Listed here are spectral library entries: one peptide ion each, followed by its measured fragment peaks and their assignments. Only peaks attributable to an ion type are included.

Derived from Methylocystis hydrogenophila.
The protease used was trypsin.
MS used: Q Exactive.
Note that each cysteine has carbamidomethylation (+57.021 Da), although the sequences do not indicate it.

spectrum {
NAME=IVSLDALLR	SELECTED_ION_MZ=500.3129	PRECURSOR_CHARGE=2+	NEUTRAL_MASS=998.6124
m/z  RA  Annotation
72.08  29  immonium V
86.10  80  immonium L/I
173.13  10  int SL-CO
175.12  10  y1+
185.16  81  a2+
187.11  4  int VS
201.12  4  int SL
213.16  23  b2+
282.18  4  b3-H2O+
288.20  2  y2+
300.19  3  b3+
387.19  1  int SLDA
401.29  1  y3+
434.77  1  y8-H2O++
472.32  16  y4+
587.35  17  y5+
700.43  9  y6+
769.46  1  y7-H2O+
787.47  100  y7+
886.54  8  y8+
}
How sure: high